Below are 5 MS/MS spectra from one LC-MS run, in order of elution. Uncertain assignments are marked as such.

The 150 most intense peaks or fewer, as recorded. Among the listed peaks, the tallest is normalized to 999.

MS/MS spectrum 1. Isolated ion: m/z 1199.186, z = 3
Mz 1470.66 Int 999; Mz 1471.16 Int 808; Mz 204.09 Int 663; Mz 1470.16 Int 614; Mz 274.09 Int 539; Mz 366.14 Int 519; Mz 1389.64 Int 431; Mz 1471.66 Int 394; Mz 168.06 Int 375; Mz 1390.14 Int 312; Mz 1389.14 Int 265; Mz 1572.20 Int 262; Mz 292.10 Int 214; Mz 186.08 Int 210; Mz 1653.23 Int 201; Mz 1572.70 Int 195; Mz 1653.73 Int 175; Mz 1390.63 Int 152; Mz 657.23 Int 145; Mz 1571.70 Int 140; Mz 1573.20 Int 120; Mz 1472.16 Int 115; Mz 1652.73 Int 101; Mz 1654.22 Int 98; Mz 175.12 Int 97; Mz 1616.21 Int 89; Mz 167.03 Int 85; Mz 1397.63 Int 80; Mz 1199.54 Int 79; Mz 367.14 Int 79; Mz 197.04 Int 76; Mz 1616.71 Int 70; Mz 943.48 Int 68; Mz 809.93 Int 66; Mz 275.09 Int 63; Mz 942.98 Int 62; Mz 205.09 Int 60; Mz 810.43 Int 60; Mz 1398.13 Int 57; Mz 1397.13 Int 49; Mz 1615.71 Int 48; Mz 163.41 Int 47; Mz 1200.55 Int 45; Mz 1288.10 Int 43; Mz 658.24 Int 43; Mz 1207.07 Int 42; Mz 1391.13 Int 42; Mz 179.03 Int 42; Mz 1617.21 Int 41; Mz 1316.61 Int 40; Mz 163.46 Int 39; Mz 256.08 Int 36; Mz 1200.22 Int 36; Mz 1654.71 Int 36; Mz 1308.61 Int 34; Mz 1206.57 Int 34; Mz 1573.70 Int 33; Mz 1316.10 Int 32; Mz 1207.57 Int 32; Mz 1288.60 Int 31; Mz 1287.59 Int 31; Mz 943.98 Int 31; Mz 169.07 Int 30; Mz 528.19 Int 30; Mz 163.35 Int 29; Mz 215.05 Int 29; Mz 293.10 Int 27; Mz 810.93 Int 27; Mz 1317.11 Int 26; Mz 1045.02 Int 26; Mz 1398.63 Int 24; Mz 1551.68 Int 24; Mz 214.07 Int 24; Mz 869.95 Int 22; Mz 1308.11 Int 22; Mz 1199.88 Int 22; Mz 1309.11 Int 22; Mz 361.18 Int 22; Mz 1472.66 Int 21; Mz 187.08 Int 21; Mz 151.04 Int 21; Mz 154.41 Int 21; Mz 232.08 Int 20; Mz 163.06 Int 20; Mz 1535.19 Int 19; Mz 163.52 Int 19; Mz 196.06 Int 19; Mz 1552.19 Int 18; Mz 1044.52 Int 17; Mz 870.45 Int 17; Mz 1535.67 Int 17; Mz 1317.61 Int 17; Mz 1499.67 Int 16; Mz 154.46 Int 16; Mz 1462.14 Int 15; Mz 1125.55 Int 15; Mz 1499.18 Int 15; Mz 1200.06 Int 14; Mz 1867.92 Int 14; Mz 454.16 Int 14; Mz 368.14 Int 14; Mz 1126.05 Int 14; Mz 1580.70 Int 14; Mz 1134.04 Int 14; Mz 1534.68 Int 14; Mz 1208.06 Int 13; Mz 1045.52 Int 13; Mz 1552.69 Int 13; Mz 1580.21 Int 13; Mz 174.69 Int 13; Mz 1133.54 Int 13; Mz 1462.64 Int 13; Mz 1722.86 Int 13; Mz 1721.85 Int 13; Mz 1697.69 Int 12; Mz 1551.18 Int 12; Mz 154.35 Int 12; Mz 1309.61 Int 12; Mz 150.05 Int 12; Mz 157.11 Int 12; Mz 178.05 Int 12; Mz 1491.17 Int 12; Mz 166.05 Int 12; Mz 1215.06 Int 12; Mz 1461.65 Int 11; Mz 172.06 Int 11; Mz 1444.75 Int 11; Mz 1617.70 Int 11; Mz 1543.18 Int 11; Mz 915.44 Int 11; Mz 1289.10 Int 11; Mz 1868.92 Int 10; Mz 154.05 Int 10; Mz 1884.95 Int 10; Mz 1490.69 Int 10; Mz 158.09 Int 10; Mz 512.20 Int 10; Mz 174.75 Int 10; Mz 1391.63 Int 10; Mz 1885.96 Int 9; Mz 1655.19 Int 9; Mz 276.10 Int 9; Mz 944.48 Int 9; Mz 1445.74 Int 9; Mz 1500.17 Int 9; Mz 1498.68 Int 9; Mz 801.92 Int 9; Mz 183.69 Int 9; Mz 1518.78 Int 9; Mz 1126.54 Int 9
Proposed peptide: unknown
Precursor neutral mass: 3594.536 Da

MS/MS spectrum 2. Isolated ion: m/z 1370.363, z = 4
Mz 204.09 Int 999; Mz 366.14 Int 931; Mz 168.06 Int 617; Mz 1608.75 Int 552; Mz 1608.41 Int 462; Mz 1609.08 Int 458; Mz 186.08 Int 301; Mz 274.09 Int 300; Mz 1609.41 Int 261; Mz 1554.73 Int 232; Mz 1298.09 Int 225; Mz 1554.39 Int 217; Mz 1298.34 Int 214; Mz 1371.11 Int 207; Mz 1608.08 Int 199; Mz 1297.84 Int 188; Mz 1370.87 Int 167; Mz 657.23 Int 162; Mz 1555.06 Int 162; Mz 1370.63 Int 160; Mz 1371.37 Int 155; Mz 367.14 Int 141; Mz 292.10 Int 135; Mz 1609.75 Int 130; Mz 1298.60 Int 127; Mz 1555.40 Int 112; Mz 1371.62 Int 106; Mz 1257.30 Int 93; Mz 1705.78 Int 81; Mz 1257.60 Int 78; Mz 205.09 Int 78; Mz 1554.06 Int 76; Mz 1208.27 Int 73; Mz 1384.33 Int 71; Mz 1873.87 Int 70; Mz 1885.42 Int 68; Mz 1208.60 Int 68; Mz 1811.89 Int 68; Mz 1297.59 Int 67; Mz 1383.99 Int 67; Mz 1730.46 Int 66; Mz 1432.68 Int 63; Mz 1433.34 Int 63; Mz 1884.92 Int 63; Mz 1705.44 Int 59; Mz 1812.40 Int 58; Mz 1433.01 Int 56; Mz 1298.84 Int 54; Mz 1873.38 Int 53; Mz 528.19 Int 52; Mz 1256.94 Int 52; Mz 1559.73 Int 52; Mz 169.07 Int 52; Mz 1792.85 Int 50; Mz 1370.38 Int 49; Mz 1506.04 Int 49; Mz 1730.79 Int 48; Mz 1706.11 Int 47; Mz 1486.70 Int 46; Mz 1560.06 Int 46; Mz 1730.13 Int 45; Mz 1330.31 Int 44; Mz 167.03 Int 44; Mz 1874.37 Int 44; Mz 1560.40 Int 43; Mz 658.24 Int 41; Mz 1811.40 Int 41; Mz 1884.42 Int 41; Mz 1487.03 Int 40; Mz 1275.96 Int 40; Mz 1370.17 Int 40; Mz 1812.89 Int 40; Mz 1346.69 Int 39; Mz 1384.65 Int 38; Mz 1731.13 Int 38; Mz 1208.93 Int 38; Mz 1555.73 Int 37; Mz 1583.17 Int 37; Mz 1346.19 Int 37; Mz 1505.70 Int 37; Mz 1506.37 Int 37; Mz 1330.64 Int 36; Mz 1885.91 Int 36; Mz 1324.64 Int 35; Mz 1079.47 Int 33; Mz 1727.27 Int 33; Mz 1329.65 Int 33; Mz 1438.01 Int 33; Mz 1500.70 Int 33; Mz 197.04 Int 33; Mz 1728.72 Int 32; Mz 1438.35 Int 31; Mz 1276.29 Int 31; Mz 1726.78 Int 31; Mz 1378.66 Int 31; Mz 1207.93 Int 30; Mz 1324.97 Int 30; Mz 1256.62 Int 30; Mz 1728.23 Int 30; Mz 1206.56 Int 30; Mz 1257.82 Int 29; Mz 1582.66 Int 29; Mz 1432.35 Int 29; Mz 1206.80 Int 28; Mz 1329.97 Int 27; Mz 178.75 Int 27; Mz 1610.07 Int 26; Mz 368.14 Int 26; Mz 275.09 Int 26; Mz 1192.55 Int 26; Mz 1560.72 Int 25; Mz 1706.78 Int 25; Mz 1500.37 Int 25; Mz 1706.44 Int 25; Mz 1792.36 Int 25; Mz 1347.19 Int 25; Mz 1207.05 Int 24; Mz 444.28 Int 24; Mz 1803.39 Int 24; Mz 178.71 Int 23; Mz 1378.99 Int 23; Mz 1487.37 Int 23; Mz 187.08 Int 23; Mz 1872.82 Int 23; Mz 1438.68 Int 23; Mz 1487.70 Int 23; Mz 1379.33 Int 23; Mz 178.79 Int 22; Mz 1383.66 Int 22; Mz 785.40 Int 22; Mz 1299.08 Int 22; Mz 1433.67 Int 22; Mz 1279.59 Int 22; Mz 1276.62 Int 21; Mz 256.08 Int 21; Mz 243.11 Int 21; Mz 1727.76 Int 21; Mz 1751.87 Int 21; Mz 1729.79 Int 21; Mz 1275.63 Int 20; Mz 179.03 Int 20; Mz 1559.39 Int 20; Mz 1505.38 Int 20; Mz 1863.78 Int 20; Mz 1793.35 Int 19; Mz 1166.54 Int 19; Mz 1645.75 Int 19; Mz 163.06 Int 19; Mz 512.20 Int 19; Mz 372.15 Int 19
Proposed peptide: NQELEDNVHISPN[+2059.7349]GSIITIVGTRPSNHGTYR
Confidence in the match: good, 90%
Not ruled out: none close
Formula: C224H361N51O107 | Precursor neutral mass: 5477.423 Da | Order taken from the database: N1-Q2, L4-H9, P12-R31
Fragment assignments: 168.06 (oxonium HexNAc-2H2O) | 169.07 (oxonium HexNAc-2H2O isotope) | 186.08 (oxonium HexNAc-H2O) | 187.08 (oxonium HexNAc-H2O isotope) | 204.09 (oxonium HexNAc) | 205.09 (oxonium HexNAc isotope) | 243.11 (b2) | 274.09 (oxonium NeuAc-H2O) | 275.09 (oxonium NeuAc-H2O isotope) | 292.10 (oxonium NeuAc) | 366.14 (oxonium HexHexNAc) | 367.14 (oxonium HexHexNAc isotope) | 368.14 (oxonium HexHexNAc 2nd isotope) | 372.15 (b3) | 512.20 (oxonium HexHexNAcFuc) | 528.19 (oxonium Hex2HexNAc) | 657.23 (oxonium HexHexNAcNeuAc) | 658.24 (oxonium HexHexNAcNeuAc isotope) | 1079.47 (b9) | 1192.55 (b10) | 1207.93 (Y1^3) | 1208.27 (Y1^3 isotope) | 1208.60 (Y1^3 2nd isotope) | 1208.93 (Y1^3 3rd isotope) | 1256.62 (Y1+Fuc^3) | 1275.63 (Y2^3) | 1275.96 (Y2^3 isotope) | 1276.29 (Y2^3 2nd isotope) | 1276.62 (Y2^3 3rd isotope) | 1279.59 (b11) | 1329.65 (Y3^3) | 1329.97 (Y3^3 isotope) | 1330.31 (Y3^3 2nd isotope) | 1330.64 (Y3^3 3rd isotope) | 1383.66 (Y4^3) | 1383.99 (Y4^3 isotope) | 1384.33 (Y4^3 2nd isotope) | 1384.65 (Y4^3 3rd isotope) | 1729.79 (b16-H2O) | 1811.40 (Y1^2) | 1811.89 (Y1^2 isotope) | 1812.40 (Y1^2 2nd isotope) | 1812.89 (Y1^2 3rd isotope) | 1884.42 (Y1+Fuc^2) | 1884.92 (Y1+Fuc^2 isotope) | 1885.42 (Y1+Fuc^2 2nd isotope) | 1885.91 (Y1+Fuc^2 3rd isotope)

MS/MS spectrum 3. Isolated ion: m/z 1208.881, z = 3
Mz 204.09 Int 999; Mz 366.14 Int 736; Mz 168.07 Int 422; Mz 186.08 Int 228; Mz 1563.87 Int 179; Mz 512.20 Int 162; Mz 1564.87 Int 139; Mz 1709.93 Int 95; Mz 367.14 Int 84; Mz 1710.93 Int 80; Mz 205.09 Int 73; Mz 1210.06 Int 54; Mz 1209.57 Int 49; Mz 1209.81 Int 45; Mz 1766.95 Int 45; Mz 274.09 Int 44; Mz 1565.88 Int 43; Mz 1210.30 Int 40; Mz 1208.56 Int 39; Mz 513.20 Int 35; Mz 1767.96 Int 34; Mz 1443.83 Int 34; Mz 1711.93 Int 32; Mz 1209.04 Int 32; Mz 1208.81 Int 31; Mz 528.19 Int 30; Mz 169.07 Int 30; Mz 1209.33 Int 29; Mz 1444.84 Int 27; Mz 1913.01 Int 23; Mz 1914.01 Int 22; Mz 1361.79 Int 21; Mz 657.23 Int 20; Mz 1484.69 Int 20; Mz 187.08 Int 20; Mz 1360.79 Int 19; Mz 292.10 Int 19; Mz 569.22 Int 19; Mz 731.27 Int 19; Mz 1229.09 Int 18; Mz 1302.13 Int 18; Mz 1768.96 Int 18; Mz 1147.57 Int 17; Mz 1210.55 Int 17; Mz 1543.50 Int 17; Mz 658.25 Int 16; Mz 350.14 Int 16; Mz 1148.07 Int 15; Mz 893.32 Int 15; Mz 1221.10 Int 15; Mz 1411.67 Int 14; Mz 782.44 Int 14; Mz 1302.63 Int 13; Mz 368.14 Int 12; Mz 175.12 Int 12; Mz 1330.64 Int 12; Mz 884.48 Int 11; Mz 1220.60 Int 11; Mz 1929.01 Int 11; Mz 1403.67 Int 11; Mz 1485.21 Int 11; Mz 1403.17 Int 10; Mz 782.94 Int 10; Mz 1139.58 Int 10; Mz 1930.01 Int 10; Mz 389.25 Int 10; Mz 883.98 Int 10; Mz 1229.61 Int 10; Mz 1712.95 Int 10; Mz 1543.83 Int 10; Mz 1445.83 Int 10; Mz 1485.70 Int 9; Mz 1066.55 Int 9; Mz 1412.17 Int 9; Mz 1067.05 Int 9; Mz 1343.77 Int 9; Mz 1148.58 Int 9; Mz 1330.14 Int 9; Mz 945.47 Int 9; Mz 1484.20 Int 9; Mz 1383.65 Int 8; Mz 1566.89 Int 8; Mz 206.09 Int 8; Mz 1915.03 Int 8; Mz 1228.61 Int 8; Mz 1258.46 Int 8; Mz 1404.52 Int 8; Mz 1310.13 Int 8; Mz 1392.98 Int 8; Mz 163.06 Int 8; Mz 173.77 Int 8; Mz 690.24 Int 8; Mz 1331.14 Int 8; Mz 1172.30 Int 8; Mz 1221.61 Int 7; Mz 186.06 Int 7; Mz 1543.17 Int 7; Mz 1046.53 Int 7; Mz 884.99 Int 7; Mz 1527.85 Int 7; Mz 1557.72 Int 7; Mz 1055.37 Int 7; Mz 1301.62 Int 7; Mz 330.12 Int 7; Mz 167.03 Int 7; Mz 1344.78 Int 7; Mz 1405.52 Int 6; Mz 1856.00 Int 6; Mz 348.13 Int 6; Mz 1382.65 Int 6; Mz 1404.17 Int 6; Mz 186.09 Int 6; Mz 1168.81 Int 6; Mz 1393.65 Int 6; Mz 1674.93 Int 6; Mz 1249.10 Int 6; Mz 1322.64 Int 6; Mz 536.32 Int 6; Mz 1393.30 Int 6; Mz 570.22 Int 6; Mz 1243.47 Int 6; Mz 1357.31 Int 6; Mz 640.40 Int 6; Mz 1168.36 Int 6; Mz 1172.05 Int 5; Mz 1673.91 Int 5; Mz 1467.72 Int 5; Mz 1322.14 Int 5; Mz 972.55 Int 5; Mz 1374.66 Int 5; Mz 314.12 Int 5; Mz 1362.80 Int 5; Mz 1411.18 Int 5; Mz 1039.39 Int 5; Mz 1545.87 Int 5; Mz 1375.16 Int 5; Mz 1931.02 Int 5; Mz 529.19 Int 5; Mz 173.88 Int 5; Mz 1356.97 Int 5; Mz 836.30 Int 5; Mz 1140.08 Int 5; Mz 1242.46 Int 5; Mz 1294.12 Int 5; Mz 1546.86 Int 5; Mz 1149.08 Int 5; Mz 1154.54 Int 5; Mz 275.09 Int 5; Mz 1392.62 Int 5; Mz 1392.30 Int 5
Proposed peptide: unidentified
Precursor neutral mass: 3623.621 Da

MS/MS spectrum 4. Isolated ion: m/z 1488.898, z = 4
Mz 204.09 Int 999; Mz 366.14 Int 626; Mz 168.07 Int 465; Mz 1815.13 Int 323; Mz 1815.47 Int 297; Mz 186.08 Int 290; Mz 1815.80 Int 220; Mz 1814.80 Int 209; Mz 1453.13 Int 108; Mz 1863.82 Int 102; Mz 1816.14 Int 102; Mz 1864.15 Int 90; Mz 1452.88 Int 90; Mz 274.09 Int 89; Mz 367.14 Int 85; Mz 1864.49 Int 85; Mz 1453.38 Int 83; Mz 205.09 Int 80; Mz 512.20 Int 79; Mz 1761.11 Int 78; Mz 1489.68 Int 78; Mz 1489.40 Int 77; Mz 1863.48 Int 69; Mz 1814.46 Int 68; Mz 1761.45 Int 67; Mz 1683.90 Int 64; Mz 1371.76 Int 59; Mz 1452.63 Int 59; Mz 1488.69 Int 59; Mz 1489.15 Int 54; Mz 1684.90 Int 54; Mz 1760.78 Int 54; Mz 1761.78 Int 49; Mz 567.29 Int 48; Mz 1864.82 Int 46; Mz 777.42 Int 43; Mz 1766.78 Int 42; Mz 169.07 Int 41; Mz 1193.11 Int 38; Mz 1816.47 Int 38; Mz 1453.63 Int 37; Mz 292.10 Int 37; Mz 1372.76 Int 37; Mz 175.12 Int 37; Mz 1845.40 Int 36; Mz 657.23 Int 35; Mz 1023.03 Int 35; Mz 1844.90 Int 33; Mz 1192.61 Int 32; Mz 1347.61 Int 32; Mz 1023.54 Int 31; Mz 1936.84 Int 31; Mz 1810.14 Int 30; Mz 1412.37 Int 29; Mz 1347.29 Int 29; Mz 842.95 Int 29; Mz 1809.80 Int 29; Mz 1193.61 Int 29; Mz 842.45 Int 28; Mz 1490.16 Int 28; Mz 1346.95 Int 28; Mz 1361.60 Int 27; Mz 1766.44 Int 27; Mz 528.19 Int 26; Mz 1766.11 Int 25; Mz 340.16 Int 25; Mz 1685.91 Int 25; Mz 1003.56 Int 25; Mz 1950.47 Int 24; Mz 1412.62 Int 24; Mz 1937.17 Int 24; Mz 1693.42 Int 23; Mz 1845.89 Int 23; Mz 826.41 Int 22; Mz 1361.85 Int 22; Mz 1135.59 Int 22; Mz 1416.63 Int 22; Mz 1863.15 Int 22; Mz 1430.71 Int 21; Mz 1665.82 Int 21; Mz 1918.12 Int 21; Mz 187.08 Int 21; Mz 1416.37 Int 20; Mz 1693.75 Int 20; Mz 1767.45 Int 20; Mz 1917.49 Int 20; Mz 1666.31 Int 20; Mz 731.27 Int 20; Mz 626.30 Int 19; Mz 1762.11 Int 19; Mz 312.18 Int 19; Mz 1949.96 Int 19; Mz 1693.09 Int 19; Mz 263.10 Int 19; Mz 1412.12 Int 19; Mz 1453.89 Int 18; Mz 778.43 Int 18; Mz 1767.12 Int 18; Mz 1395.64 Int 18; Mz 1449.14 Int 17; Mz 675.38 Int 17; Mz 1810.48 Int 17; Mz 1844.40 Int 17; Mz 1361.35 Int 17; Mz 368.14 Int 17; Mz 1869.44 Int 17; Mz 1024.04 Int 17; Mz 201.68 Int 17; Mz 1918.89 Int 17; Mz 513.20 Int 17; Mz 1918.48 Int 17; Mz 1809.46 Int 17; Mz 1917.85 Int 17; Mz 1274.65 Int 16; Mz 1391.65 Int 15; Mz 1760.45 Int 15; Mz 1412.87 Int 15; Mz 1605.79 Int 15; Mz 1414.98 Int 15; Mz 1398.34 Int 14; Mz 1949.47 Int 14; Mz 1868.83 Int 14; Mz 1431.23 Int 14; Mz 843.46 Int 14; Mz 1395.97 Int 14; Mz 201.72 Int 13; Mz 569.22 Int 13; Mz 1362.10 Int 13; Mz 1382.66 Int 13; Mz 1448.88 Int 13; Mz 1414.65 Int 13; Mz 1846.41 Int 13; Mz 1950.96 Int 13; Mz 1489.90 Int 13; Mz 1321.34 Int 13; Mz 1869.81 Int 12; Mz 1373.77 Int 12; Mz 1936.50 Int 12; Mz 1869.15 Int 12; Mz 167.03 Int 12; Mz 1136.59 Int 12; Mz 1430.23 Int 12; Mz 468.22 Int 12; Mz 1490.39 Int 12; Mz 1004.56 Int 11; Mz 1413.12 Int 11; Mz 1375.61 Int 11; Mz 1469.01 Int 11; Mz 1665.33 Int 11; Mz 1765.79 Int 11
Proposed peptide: no reliable match
Precursor neutral mass: 5951.563 Da

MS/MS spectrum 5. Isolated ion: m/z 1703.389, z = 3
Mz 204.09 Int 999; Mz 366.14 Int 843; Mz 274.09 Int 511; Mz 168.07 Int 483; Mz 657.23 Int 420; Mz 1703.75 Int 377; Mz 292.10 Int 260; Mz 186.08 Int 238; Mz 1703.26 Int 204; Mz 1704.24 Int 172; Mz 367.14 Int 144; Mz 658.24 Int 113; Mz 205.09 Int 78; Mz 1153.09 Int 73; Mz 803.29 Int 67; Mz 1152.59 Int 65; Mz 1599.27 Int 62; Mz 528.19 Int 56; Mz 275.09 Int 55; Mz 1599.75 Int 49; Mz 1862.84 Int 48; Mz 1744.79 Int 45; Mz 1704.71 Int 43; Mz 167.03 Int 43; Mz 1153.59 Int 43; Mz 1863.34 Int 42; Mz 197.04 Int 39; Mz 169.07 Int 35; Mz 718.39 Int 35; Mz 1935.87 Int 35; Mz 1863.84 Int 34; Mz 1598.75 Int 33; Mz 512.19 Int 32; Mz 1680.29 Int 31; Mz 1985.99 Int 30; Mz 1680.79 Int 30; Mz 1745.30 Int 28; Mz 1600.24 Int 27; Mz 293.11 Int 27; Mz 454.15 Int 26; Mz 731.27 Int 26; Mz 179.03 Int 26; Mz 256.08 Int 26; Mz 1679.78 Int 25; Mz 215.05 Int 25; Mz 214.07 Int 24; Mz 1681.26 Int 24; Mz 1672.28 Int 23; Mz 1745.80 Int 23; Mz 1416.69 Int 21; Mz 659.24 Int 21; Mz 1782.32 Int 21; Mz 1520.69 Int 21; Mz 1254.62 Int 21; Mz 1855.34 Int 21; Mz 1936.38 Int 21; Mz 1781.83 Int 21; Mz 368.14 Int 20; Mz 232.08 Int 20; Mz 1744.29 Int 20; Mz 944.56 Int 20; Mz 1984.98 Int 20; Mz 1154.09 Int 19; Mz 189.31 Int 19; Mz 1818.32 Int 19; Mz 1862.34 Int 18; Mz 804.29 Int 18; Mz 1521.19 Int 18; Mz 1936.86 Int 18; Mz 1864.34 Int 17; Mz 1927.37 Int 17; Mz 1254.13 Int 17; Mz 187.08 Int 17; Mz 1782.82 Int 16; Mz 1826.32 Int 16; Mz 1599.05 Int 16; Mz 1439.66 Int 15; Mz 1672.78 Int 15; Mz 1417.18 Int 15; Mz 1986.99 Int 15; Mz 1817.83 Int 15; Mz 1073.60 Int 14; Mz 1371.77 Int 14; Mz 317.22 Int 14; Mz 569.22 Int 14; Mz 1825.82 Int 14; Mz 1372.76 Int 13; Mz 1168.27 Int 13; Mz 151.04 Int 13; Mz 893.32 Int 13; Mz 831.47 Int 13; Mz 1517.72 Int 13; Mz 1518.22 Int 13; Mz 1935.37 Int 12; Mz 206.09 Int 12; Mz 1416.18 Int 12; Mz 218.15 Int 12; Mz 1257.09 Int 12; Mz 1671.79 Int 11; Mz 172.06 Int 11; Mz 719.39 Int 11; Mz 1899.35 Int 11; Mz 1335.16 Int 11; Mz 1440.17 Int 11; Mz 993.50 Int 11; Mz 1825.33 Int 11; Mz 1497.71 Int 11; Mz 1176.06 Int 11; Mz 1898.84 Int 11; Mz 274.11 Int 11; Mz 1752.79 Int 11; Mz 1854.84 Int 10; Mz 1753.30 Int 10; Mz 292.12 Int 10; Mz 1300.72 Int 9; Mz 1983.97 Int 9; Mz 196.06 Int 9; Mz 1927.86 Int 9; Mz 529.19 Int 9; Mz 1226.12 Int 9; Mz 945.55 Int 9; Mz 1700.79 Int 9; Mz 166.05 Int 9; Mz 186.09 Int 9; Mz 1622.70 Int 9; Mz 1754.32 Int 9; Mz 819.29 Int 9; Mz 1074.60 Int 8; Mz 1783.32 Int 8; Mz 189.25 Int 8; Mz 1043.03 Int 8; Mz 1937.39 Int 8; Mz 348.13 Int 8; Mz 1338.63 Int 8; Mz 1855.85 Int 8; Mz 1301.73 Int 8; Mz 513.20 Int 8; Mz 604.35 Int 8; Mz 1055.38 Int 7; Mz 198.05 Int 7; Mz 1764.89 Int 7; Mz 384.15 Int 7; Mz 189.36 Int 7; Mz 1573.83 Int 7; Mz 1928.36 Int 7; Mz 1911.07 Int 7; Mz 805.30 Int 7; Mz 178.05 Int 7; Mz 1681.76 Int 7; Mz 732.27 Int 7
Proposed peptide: VLSN[+3007.0580]NSDANLELINTWVAK
Confidence in the match: good, 90%
Not ruled out: none close
Formula: C207H335N33O114 | Precursor neutral mass: 5107.145 Da | Order taken from the database: V1-D7, A8-L10, N14-W16, A18-K19
Fragment assignments: 168.07 (oxonium HexNAc-2H2O) | 169.07 (oxonium HexNAc-2H2O isotope) | 186.08 (oxonium HexNAc-H2O) | 186.09 (int AN) | 187.08 (oxonium HexNAc-H2O isotope) | 204.09 (oxonium HexNAc) | 205.09 (oxonium HexNAc isotope) | 206.09 (oxonium HexNAc 2nd isotope) | 218.15 (y2) | 274.09 (oxonium NeuAc-H2O) | 275.09 (oxonium NeuAc-H2O isotope) | 292.10 (oxonium NeuAc) | 293.11 (oxonium NeuAc isotope) | 317.22 (y3) | 366.14 (oxonium HexHexNAc) | 367.14 (oxonium HexHexNAc isotope) | 368.14 (oxonium HexHexNAc 2nd isotope) | 512.19 (oxonium HexHexNAcFuc) | 513.20 (oxonium HexHexNAcFuc isotope) | 528.19 (oxonium Hex2HexNAc) | 529.19 (oxonium Hex2HexNAc isotope) | 657.23 (oxonium HexHexNAcNeuAc) | 658.24 (oxonium HexHexNAcNeuAc isotope) | 659.24 (oxonium HexHexNAcNeuAc 2nd isotope) | 718.39 (y6) | 719.39 (y6 isotope) | 831.47 (y7) | 944.56 (y8) | 945.55 (y8 isotope) | 1073.60 (y9) | 1074.60 (y9 isotope) | 1152.59 (Y1^2) | 1153.09 (Y1^2 isotope) | 1153.59 (Y1^2 2nd isotope) | 1154.09 (Y1^2 3rd isotope) | 1254.13 (Y2^2) | 1254.62 (Y2^2 isotope) | 1335.16 (Y3^2) | 1371.77 (y12) | 1372.76 (y12 isotope) | 1416.18 (Y4^2) | 1416.69 (Y4^2 isotope) | 1417.18 (Y4^2 2nd isotope) | 1984.98 (y18-NH3) | 1985.99 (y18-NH3 isotope) | 1986.99 (y18-NH3 2nd isotope)

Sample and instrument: Proteins digested either in solution (ISD) or by protein aggregation capture (PAC); optional plasma pretreatments coded SMSC and RPR; LC-MS/MS proteomics. The digesting enzyme was trypsin. These are HCD spectra.